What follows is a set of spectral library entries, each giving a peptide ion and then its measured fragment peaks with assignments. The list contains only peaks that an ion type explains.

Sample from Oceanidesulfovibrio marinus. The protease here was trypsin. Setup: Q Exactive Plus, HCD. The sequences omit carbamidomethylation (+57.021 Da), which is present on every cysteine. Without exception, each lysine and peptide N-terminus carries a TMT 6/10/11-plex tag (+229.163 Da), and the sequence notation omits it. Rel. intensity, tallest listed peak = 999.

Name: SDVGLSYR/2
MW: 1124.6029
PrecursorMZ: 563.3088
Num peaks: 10
112.087 92 immonium R-NH3
136.075 112 immonium Y
158.092 204 y1-NH3
175.119 999 y1
230.170 474 intact tag
432.229 120 b2
531.298 244 b3
588.320 69 b4
694.388 134 y6
788.432 72 b6
Confidence in the match: 0.98

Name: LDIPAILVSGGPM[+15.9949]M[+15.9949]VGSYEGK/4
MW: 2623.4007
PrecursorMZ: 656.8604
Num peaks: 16
136.075 403 immonium Y
230.169 282 intact tag
245.094 111 internal PM[+15.9949]
376.274 580 y1
433.296 961 y2
458.280 144 b2
562.339 506 y3
571.363 418 b3
680.326 161 y10^2
725.401 183 y4
739.453 867 b5
812.431 163 y5
852.536 999 b6
869.454 568 y6
965.620 325 b7
968.522 125 y7
Confidence in the match: 0.99

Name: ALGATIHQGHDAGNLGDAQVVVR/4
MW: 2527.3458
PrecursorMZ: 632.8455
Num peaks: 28
110.071 307 immonium H
175.119 355 y1
230.170 120 intact tag
274.187 162 y2
373.255 433 y3
444.240 489 b11^3
447.274 164 b7^2
467.919 167 b12^3
472.323 593 y4
486.926 321 b13^3
511.303 122 b8^2
524.940 858 b14^3
542.349 135 b4
562.635 118 b15^3
583.357 117 y5-NH3
600.383 420 y5
608.347 123 b10^2
619.984 295 b17^3
643.397 249 b5
665.856 336 b11^2
671.419 486 y6
701.375 195 b12^2
729.886 208 b13^2
756.480 208 b6
786.449 336 y7
786.907 979 b14^2
843.467 999 y8
956.559 118 y9
Confidence in the match: 0.99

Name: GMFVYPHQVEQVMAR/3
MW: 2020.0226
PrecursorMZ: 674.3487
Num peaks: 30
110.071 211 immonium H
136.076 999 immonium Y
175.119 284 y1
207.124 297 internal PH-CO
230.170 268 intact tag
235.119 464 internal PH
246.156 100 y2
266.125 76 internal HQ
363.177 132 internal PHQ
418.231 103 b2
476.265 80 y4
531.273 192 b7^2
549.279 203 y9^2
565.300 427 b3
595.304 209 b8^2
597.806 181 y10^2
604.322 178 y5
636.374 139 a4
664.368 996 b4
668.673 104 p-NH3^3
669.007 152 p-NH3^3 isotope
733.366 328 y6
799.436 133 a5
827.431 876 b5
832.434 520 y7
942.480 91 y8-H2O
943.470 150 y8-NH3
960.493 455 y8
1097.551 172 y9
1194.597 168 y10
Confidence in the match: 0.99